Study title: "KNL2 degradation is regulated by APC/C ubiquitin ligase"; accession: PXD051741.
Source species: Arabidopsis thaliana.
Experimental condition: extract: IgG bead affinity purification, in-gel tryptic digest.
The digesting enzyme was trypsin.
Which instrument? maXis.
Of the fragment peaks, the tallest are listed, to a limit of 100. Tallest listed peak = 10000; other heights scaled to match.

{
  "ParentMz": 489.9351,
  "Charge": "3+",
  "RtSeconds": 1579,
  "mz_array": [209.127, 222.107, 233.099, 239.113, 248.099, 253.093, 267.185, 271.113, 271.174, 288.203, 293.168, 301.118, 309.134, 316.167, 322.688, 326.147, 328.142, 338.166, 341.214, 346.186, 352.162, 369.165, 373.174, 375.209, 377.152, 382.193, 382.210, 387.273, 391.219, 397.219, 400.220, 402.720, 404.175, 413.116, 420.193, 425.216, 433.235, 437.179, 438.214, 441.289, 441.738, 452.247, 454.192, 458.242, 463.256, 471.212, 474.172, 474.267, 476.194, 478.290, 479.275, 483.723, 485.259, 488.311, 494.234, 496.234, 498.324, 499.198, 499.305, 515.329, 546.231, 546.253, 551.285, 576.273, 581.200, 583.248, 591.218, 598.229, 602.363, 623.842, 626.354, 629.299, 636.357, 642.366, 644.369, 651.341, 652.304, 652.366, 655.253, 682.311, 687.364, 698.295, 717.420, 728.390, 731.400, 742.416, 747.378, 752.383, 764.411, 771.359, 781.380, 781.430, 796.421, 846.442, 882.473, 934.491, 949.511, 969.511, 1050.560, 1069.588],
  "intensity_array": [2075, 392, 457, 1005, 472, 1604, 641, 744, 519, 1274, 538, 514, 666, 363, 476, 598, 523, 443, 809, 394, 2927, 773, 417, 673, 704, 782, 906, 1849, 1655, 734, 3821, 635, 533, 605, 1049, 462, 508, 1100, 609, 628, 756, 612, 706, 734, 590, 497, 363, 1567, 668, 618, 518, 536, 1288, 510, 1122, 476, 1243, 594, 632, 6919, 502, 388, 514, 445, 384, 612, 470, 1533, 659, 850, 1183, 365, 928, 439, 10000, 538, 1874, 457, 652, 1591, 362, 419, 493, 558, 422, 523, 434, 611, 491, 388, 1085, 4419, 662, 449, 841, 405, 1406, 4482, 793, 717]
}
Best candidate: DGKVVSTHEQVLR - very high, 99%
Formula: C62H106N20O21 | Calculated monoisotopic mass: 1466.7841 Da | Precursor error: -0.5 ppm | Backbone bonds with an ion: 8 of 12 | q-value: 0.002 | Protein match: Keratin, type I cytoskeletal 14 (KRT14, P02533) | Location: 457-469 | Measured neutral mass: 1466.783 Da | Specificity: one end was not made by the enzyme
Fragment assignments:
- internal-TH, 239.113
- y2-NH3, 271.174
- y2, 288.203
- y5²⁺, 322.688
- internal-STH, 326.147
- b4-H2O, 382.210
- y3, 387.273
- y6²⁺, 391.219
- b4, 400.220
- internal-VSTH, 425.216
- y7-NH3²⁺, 433.235
- y7²⁺, 441.738
- y8²⁺, 485.259
- internal-HEQV, 494.234
- y4, 515.329
- y5-H2O, 626.354
- y5, 644.369
- b7, 687.364
- y6-NH3, 764.411
- y6, 781.430
- y7, 882.473
- y8, 969.511
- y9-H2O, 1050.560